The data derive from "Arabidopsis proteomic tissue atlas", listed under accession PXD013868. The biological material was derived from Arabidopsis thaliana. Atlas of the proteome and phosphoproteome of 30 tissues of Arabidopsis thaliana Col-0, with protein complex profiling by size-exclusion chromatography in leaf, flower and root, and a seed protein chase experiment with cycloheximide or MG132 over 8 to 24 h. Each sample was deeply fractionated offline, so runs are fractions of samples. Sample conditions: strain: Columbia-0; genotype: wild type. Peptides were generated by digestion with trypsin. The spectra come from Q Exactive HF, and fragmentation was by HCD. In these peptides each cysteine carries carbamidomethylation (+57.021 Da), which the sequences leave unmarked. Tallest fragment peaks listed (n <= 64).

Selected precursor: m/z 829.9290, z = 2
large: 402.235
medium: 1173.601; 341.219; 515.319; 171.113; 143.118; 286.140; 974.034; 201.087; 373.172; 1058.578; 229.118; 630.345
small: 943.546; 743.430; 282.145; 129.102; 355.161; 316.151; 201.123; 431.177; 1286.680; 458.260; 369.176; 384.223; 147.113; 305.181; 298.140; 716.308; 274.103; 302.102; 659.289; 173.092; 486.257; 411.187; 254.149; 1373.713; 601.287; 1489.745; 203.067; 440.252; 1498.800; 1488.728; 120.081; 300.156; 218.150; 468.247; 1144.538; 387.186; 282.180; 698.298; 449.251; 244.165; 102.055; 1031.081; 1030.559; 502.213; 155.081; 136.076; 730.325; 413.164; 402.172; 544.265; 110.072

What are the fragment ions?
147.113: y1 +K | 218.150: y2 +A | 305.181: y3 +S | 402.235: y4 +P | 515.319: y5 +I | 630.345: y6 +D | 743.430: y7 +L | 943.546: y9 +LS | 1058.578: y10 +D | 1173.601: y11 +D | 1286.680: y12 +L | 1373.713: y13 +S | 171.113: b2 +VA | 286.140: b3 +D | 373.172: b4 +S | 486.257: b5 +L | 601.287: b6 +D | 716.308: b7 +D | 1144.538: b11 | 129.102: y1-H2O | 201.123: y2-NH3 | 384.223: y4-H2O | 355.161: b4-H2O | 468.247: b5-H2O | 698.298: b7-H2O | 143.118: a2 | 458.260: a5 | 203.067: internal DS | 229.118: internal LD | 274.103: internal ADS | 298.140: internal DSL-H2O | 316.151: internal DSL | 387.186: internal ADSL | 431.177: internal DSLD

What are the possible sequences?
VADSLDDLSLDIPSAK (0.99)

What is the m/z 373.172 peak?
That peak, m/z 373.172, is b4: the first 4 residues (VADS), charge 1+.

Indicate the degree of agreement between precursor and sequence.
Computed m/z 829.9278, giving +1.4 ppm error.

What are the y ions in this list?
y1, y2, y3, y4, y5, y6, y7, y9, y10, y11, y12 and y13.